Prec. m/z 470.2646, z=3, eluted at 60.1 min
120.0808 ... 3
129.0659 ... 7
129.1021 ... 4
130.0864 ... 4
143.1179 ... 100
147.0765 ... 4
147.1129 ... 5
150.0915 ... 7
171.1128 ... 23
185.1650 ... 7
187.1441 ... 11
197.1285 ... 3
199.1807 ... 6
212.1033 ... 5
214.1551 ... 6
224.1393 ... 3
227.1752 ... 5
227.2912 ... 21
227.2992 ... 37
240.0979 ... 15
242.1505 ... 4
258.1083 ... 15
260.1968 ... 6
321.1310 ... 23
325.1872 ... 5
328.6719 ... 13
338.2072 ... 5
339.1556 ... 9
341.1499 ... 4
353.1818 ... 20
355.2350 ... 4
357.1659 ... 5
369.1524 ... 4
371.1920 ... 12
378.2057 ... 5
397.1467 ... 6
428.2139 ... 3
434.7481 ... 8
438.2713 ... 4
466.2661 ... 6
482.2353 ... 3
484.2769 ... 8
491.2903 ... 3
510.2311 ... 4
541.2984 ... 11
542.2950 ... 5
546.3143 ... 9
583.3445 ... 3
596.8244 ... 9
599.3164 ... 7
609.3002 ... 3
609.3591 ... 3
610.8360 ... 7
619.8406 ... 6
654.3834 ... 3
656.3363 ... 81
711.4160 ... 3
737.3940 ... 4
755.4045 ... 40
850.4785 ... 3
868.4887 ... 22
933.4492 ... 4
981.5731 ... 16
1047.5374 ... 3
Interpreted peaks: -
Sequence: no reliable match

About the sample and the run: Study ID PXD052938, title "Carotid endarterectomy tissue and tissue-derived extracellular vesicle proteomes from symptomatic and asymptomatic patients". Taxon: Homo sapiens. The digesting enzyme was trypsin. The peptide ions were fragmented by HCD; the mass spectrometer was Orbitrap Exploris 480.